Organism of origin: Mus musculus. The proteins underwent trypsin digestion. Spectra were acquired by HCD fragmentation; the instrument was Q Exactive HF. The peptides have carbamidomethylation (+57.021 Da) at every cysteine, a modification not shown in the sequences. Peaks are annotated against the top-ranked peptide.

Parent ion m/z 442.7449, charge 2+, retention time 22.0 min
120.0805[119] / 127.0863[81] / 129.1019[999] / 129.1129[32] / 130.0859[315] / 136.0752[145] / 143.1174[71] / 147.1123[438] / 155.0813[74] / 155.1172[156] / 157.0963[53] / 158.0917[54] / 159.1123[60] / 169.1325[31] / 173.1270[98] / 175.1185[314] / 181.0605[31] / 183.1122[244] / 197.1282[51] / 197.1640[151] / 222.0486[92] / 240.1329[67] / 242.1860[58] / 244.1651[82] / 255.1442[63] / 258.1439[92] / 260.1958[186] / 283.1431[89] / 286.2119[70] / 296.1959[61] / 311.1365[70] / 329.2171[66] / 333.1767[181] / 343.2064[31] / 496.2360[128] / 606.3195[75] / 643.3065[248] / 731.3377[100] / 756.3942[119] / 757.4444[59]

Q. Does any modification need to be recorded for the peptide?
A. No, none to report.

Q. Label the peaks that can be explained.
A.
147.1123: y1
333.1767: y3
496.2360: y4
643.3065: y5
756.3942: y6
242.1860: b2
129.1019: y1-H2O
130.0859: y1-NH3
258.1439: y2-H2O
120.0805: imm. F
136.0752: imm. Y

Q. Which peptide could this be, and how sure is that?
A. KIFYGEK
Reliability: 0.99

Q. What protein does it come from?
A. Membrane-associated guanylate kinase, WW and PDZ domain-containing protein 3 (Magi3, Q9EQJ9), residues 812 to 818.

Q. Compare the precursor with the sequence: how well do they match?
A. Calculated m/z: 442.7475; error: -5.8 ppm.